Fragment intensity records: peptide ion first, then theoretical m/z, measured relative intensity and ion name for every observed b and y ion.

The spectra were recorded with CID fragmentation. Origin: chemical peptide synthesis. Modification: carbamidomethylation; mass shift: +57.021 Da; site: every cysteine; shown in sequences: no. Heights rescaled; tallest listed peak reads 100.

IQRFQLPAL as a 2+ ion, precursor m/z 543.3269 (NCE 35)
203.139 1 y2
242.150 2 b2
300.192 64 y3
337.193 1 b5++
393.735 2 b6++
398.251 4 b3
413.276 17 y4
422.756 1 y7++
442.261 14 b7++
477.780 42 b8++
486.785 3 y8++
545.319 1 b4
673.378 17 b5
688.403 1 y6
786.462 100 b6
844.504 7 y7
883.515 1 b7
954.552 2 b8
972.562 1 y8

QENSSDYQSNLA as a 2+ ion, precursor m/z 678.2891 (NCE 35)
203.139 4 y2
258.108 8 b2
372.151 22 b3
404.214 35 y4
459.183 30 b4
532.273 41 y5
546.215 22 b5
661.242 80 b6
695.336 28 y6
810.363 27 y7
824.306 18 b7
952.364 100 b8
1039.396 20 b9
1153.439 40 b10

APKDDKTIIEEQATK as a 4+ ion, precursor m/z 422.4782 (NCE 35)
124.584 1 y2++
147.113 3 y1
149.100 1 b3++
160.102 1 y3++
169.097 1 b2
206.613 1 b4++
219.118 1 b6+++
224.132 6 y4++
248.160 10 y2
264.127 1 b5++
288.653 6 y5++
297.192 1 b3
319.198 100 y3
328.190 23 b9+++
353.174 4 y6++
387.556 3 y10+++
409.716 11 y7++
412.219 8 b4
414.219 81 b11+++
425.898 1 y11+++
447.256 30 y4
456.905 30 b12+++
464.240 1 y12+++
466.258 1 y8++
480.584 9 b13+++
491.782 40 b9++
506.939 1 y13+++
514.267 7 b14+++
516.782 1 y9++
527.246 2 b5
539.289 4 y14+++
556.303 51 b10++
576.299 21 y5
620.825 27 b11++
638.343 1 y11++
655.341 1 b6
684.854 12 b12++
695.857 1 y12++
705.341 10 y6
720.372 3 b13++
756.389 1 b7
808.430 1 y14++
818.425 1 y7
869.473 1 b8
982.557 1 b9
1111.599 1 b10

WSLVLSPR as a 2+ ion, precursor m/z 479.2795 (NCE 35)
175.119 3 y1
236.648 1 y4++
272.172 18 y2
274.119 27 b2
286.182 1 y5++
342.724 6 y6++
359.204 69 y3
386.240 1 y7++
387.203 20 b3
472.288 100 y4
486.271 12 b4
571.356 67 y5
599.355 20 b5
684.440 77 y6
686.387 6 b6
771.472 15 y7
783.440 2 b7

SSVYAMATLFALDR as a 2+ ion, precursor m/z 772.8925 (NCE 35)
274.140 5 b3
290.146 14 y2
403.230 23 y3
418.237 1 y7++
437.203 5 b4
453.756 2 y8++
474.267 52 y4
508.240 6 b5
519.276 2 y9++
621.336 100 y5
636.326 28 y11++
639.281 17 b6
685.860 8 y12++
710.318 15 b7
729.376 17 y13++
734.420 29 y6
811.365 10 b8
835.467 44 y7
906.504 80 y8
924.450 16 b9
1037.545 36 y9
1071.518 28 b10
1108.582 19 y10
1142.555 16 b11
1255.639 16 b12
1271.645 13 y11
1370.666 6 b13
1370.714 6 y12

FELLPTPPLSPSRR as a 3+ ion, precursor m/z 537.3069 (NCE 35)
166.114 1 y2++
175.119 1 y1
258.156 1 y4++
277.118 20 b2
301.672 1 y5++
331.220 1 y2
358.214 1 y6++
390.202 23 b3
406.741 1 y7++
418.252 1 y3
455.267 3 y8++
503.286 28 b4
505.791 2 y9++
515.305 1 y4
600.339 1 b5
602.337 1 y5
610.859 29 y11++
667.401 100 y12++
701.387 1 b6
715.421 1 y6
718.401 1 b13++
731.922 3 y13++
798.440 1 b7
812.474 1 y7
909.526 1 y8
1010.574 1 y9
1095.609 1 b10

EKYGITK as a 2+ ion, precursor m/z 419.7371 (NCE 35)
147.113 30 y1
239.618 1 b4++
248.160 2 y2
258.145 35 b2
291.168 4 y5++
296.160 1 b5++
346.684 11 b6++
355.216 16 y6++
418.266 1 y4
478.230 3 b4
581.329 100 y5
591.314 3 b5
692.361 26 b6
709.424 8 y6

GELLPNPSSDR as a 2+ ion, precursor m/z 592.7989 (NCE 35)
175.119 1 y1
187.071 2 b2
281.135 1 y5++
290.146 1 y2
300.155 28 b3
338.156 1 y6++
377.178 1 y3
386.683 7 y7++
413.239 32 b4
443.225 10 y8++
464.210 1 y4
499.767 8 y9++
510.292 1 b5
561.263 5 y5
564.288 1 y10++
624.335 3 b6
675.306 2 y6
721.388 1 b7
772.358 100 y7
808.420 1 b8
885.442 7 y8
895.452 1 b9
998.527 1 y9
1010.479 1 b10

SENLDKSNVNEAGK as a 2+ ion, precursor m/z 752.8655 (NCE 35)
217.082 3 b2
275.171 15 y3
331.125 15 b3
366.188 1 y7++
404.214 7 y4
444.209 11 b4
473.751 3 y9++
494.241 1 b9++
518.257 27 y5
531.265 5 y10++
551.262 1 b10++
559.236 21 b5
587.807 8 y11++
615.784 5 b11++
617.325 12 y6
644.828 100 y12++
651.302 1 b12++
679.813 2 b13++
687.331 5 b6
709.350 7 y13++
731.368 22 y7
774.363 9 b7
818.400 84 y8
888.406 6 b8
946.495 64 y9
987.474 20 b9
1061.522 59 y10
1101.517 7 b10
1174.606 11 y11
1230.560 16 b11
1288.649 5 y12
1301.597 15 b12
1358.618 7 b13

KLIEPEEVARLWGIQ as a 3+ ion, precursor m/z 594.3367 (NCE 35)
242.186 1 b2
260.160 1 y2
317.182 3 y3
355.270 1 b3
420.229 1 b7++
469.763 2 b8++
471.780 1 y8++
484.313 1 b4
503.261 2 y4
581.366 1 b5
583.332 6 b10++
616.345 1 y5
639.874 7 b11++
649.349 1 y11++
710.408 1 b6
713.870 1 y12++
732.914 71 b12++
761.425 36 b13++
770.412 1 y13++
772.446 1 y6
817.967 100 b14++
839.451 1 b7
843.484 1 y7
938.519 1 b8
942.552 2 y8
1009.556 1 b9
1071.595 1 y9
1165.658 1 b10
1278.742 1 b11

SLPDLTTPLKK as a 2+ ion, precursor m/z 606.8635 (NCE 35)
201.123 1 b2
275.208 1 y2
298.176 1 b3
344.224 1 y6++
388.292 1 y3
400.766 1 y7++
413.203 1 b4
458.279 1 y8++
485.345 3 y4
506.806 100 y9++
526.287 1 b5
533.811 1 b10++
563.348 1 y10++
586.392 3 y5
627.335 1 b6
687.440 4 y6
728.383 1 b7
800.524 3 y7
825.435 1 b8
915.551 1 y8
938.519 1 b9
1012.604 9 y9
1066.614 1 b10
1125.688 1 y10